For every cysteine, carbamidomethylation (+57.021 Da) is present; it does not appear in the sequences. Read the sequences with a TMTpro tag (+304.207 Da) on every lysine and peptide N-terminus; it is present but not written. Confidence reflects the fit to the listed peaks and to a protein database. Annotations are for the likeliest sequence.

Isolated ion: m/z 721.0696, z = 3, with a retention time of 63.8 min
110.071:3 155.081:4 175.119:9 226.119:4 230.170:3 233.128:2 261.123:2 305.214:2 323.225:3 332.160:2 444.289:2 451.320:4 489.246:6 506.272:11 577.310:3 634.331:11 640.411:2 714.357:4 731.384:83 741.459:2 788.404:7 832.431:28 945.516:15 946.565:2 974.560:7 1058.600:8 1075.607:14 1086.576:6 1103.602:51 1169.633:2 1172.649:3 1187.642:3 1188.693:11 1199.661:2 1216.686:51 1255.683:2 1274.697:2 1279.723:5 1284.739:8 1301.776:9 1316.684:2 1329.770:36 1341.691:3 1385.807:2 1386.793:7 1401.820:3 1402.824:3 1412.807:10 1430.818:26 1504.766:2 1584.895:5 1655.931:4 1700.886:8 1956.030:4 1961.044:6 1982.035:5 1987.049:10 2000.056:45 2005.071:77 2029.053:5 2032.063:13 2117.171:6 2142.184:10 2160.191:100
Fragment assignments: 175.12 (y1 +R), 506.27 (y4 +PYA), 577.31 (y5 +A), 634.33 (y6 +G), 731.38 (y7 +P), 832.43 (y8 +T), 945.52 (y9 +L), 1058.60 (y10 +L), 1187.64 (y11 +E), 1316.68 (y12 +E), 1504.77 (y14 +TS), 1700.89 (y16 +PV), 974.56 (b6), 1103.60 (b7 +E), 1216.69 (b8 +L), 1329.77 (b9 +L), 1430.82 (b10 +T), 1584.90 (b12 +PG), 1655.93 (b13 +A), 489.25 (y4-NH3), 714.36 (y7-NH3), 1169.63 (y11-H2O), 640.41 (b3-NH3), 741.46 (b4-NH3), 1086.58 (b7-NH3), 1199.66 (b8-NH3), 1412.81 (b10-H2O), 946.57 (a6), 1075.61 (a7), 1188.69 (a8), 1301.78 (a9), 1402.82 (a10), 155.08 (internal-PG), 226.12 (internal-PGA), 233.13 (internal-PY-CO), 261.12 (internal-PY), 332.16 (internal-APY), 305.21 (intact tag)
Putative peptide: RPVTSEELLTPGAPYAR
Assignment confidence: 99%
Mods: only the fixed ones | Elemental formula: C90[13C]7H158N24[15N]2O29 | Intensity explained: 57% | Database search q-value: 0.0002 | Observed mass: 2160.187 Da | Order not shown by the fragments: P2-V3, T4-S5, P14-A16

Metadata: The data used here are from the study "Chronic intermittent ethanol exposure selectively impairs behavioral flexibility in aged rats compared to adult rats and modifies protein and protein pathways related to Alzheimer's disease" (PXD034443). Sample organism: Rattus norvegicus. Cleavage enzyme: trypsin. Analysis was carried out on Q Exactive HF.